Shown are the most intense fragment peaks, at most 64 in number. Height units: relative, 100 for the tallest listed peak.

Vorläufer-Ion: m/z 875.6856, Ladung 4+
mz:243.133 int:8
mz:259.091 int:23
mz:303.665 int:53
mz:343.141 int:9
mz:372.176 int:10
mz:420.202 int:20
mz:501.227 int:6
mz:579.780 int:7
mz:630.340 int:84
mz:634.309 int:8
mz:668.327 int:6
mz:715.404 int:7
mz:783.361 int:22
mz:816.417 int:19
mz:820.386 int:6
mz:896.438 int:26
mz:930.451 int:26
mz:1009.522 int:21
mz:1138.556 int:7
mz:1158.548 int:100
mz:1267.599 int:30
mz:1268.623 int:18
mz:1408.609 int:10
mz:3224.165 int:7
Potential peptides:
1. DGREPLDLLEELEEVLGIASYPMNWPIGMGR: very likely
Theoretical neutral mass: 3498.7163 Da; Error: -0.9 ppm; Matched intensity: 80%; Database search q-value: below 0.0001; Species: Streptococcus mutans; Neutral mass: 3498.713 Da; Order taken from the database: D1-L6, L12-Y21, P22-M23, P26-I27, G28-R31
Peak labels: y10 1158.548, y6 630.340, b11 1267.599, y8 930.451, b8 896.438, int. EE 259.091, b7 783.361, b9 1009.522, y4 420.202, y7 816.417, int. LEE 372.176, int. PMN 343.141, int. LE 243.133, b11^2 634.309, b10 1138.556, y10^2 579.780, b6 668.327

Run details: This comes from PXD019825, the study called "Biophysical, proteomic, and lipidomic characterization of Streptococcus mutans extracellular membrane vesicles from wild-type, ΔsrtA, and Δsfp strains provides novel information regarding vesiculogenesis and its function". Biological source: Streptococcus mutans serotype C. Recorded for this sample: material: cytoplasmic membrane; medium: Terleckyj defined medium; genotype: wild type. Enzyme used for proteolysis: trypsin. Instrument | Q Exactive HF.